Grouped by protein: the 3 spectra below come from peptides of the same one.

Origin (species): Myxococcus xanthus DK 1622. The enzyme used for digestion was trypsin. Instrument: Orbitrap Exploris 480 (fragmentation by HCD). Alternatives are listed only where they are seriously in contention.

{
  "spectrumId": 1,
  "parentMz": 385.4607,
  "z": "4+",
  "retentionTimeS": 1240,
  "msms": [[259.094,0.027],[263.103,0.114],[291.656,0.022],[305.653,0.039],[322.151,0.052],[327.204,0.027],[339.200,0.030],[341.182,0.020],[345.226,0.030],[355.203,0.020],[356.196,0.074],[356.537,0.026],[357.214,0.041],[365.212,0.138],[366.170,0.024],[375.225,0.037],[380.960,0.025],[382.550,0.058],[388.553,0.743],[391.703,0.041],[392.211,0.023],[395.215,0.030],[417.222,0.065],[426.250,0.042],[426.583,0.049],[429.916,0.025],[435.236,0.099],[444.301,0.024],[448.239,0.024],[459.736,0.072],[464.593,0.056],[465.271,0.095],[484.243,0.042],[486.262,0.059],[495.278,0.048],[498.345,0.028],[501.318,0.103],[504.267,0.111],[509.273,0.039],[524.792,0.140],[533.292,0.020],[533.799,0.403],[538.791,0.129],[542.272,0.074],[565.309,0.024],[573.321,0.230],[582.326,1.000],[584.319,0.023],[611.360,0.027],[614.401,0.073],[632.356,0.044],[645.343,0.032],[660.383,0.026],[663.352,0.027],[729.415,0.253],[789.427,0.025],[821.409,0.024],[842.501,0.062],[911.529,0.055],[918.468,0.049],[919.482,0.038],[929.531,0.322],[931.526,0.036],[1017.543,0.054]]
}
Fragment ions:
259.094 int. EE
263.103 b2
305.653 b5++
322.151 int. PHS
357.214 y3-H2O
365.212 y6++
375.225 y3
380.960 p-H2O++++
388.553 y10+++
426.250 y11+++
426.583 y11+++ isotope
435.236 int. IPHS
464.593 y12+++
465.271 y8++
484.243 int. PKEE
486.262 y4-H2O
504.267 y4
524.792 y9-H2O++
533.799 y9++
573.321 y10-H2O++
582.326 y10++
660.383 int. PHSLPK
729.415 y6
842.501 y7
911.529 y8-H2O
929.531 y8
Proposed peptides:
1. FDIPHSLPKEEVK [99%]

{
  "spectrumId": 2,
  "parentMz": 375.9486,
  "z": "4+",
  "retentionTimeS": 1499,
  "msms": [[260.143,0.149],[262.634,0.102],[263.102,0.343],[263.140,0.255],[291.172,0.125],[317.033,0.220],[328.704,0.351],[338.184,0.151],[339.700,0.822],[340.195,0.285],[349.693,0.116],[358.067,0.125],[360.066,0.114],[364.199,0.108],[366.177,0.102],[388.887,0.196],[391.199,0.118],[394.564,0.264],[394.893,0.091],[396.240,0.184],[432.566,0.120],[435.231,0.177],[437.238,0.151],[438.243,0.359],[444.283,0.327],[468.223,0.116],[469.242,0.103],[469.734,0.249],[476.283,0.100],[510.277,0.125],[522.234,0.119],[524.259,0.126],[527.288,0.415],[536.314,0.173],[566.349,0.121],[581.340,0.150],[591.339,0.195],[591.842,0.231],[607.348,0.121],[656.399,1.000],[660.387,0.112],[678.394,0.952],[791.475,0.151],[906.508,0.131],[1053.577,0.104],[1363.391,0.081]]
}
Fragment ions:
260.143 int. MK
263.102 int. FD
291.172 y5++
338.184 int. HSL
339.700 y6++
391.199 int. KFD
394.564 y10+++
396.240 y7++
438.243 y11+++
444.283 y4
527.288 y9++
581.340 y5
591.339 y10++
591.842 y10++ isotope
660.387 y6-H2O
678.394 y6
791.475 y7
906.508 y8
1053.577 y9
Proposed peptides:
1. GMMKFDIPHSLPK [99%]

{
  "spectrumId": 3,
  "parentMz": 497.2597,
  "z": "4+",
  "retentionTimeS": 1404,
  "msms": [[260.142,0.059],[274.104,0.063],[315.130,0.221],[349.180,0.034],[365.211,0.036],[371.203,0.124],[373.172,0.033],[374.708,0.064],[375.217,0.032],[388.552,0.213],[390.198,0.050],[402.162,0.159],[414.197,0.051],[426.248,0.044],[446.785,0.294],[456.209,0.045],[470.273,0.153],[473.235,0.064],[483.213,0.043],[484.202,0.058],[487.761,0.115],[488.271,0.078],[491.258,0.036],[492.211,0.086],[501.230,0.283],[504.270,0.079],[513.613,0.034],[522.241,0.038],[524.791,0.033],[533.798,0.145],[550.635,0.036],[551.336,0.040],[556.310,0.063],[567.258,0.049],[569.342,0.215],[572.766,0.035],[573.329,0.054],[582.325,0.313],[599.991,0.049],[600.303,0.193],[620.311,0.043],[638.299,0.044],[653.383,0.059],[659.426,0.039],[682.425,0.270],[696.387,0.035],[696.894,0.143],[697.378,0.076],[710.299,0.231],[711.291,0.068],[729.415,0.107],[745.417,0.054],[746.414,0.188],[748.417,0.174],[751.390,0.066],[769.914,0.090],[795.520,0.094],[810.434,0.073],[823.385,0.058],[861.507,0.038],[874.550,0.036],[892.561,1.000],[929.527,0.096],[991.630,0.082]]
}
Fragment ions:
365.211 y6++
388.552 y10+++
426.248 y11+++
504.270 y4
513.613 y13+++
522.241 int. MKFD
524.791 y9-H2O++
533.798 y9++
556.310 y14+++
572.766 b10++
582.325 y10++
599.991 y15+++
620.311 b11-H2O++
696.387 y12++
710.299 b6
729.415 y6
769.914 y13++
823.385 b7
929.527 y8
Proposed peptides:
1. GMMKFDIPHSLPKEEVK [99%]
Looks chimeric with: VSGEQVPLLVVHSK, 3+, precursor 497.96. Ions: y3 371.203, b4 373.172, y4 470.273, b5 501.230, y5 569.342, b6 600.303, y6 682.425, b8 810.434, y8 892.561, y9 991.630

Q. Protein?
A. Polyhydroxyalkanoic acid system protein (MXAN_4137, Q1D4W1).

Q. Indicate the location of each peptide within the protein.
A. GMMKFDIPHSLPK (2-14), GMMKFDIPHSLPKEEVK (2-18), FDIPHSLPKEEVK (6-18).

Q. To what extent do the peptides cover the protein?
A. In residues: 17 of 106, or 16%.